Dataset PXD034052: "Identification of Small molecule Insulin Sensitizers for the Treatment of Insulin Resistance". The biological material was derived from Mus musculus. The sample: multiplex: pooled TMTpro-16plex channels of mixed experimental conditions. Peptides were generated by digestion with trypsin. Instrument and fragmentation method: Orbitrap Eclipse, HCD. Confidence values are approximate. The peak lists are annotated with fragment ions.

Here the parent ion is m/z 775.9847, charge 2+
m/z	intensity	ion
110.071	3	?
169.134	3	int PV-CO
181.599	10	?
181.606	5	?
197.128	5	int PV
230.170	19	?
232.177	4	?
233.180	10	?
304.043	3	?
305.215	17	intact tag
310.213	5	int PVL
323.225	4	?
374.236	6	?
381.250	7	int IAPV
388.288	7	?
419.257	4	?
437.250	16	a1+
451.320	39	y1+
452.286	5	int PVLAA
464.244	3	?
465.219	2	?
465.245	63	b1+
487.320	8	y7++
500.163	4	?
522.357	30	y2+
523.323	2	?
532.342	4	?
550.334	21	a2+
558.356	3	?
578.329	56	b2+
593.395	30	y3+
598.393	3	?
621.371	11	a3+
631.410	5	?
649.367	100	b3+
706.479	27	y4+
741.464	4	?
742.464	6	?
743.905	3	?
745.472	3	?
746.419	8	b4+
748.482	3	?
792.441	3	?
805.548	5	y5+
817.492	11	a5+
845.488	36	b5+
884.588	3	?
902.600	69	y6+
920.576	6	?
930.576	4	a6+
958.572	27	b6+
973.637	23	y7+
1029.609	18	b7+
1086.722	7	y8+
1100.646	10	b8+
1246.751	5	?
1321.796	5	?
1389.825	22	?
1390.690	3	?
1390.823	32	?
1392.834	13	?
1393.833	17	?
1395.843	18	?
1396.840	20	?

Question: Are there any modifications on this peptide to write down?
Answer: Yes, the peptide is modified: a TMTpro tag on the N-terminus, carbamidomethylation on C1 and a TMTpro tag on K9.

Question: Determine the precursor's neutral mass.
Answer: It comes to 1549.955 Da, via (m/z − 1.00728) × 2.

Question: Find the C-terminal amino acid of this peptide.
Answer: Lysine [K].

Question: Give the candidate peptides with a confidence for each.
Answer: [TMTpro]-C[Carbamidomethyl]IAPVLAAK[TMTpro]
Confidence in the match: 0.99
Not ruled out: none

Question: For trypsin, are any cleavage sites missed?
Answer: None.

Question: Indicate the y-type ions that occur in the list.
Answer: y1, y2, y3, y4, y5, y6, y7 and y8.

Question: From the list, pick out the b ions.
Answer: b1, b2, b3, b4, b5, b6, b7 and b8.

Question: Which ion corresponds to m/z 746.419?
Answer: The ion observed at m/z 746.419 is b4+. It represents the first 4 residues (CIAP), charge 1+.